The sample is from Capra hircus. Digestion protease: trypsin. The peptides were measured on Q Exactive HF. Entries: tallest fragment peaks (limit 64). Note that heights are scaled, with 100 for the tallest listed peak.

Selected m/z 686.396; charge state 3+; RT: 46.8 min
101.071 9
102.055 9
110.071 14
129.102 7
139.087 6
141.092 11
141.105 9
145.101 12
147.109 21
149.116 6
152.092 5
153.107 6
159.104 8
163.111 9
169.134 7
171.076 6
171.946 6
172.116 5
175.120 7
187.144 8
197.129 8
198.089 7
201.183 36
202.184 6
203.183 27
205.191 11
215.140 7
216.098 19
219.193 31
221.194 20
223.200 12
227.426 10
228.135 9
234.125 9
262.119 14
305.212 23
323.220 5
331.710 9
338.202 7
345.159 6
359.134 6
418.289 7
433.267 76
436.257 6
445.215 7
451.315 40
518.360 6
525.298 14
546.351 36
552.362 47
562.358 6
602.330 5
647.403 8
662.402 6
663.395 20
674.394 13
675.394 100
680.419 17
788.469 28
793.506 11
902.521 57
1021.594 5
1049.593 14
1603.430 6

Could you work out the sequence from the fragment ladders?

For precursor m/z 686.396 and charge 3+: neutral mass 2056.166 Da.

y series read C-terminus first; origin at water plus a proton (19.018):
y1 451.315: +432.297 = K(+304.21)
y2 552.362: +101.047 = T
y3 680.419: +128.057 = Q
y4 793.506: +113.087 = L/I
From the last y ion to the intact peptide (MH+): 1263.67 = a stretch that the mass alone does not identify

b ladder from the N-terminus, baseline proton = 1.007:
b1 433.267: +432.260 = Q with the terminal +304.21
b2 546.351: +113.084 = L/I
b3 675.394: +129.043 = E
b4 788.469: +113.075 = L/I
b5 902.521: +114.052 = N
b6 1049.593: +147.072 = F

b 1049.593 plus y 793.506 differs from the neutral mass plus two protons by 215.08 = a mass that would fit N + T, or Q + S

These singly charged ions give only part of the sequence: [iTRAQ8plex]-QLELNF{215.08}LQTK[iTRAQ8plex]. L stands for leucine or isoleucine, which have the same mass.

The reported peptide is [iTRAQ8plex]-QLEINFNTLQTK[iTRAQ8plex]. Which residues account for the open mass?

215.08 = NT (calculated 215.091)
Its calculated mass is 2056.178 Da, and the precursor gives 2056.166.

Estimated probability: 99%
Peak annotations: 101.071 immonium Q, 102.055 immonium E, 216.098 int NT, 262.119 int NF, 305.212 whole tag, 331.710 y3-H2O++, 433.267 b1, 451.315 y1, 518.360 a2, 546.351 b2, 552.362 y2, 647.403 a3, 663.395 y3-NH3, 675.394 b3, 680.419 y3, 788.469 b4, 793.506 y4, 902.521 b5, 1021.594 a6, 1049.593 b6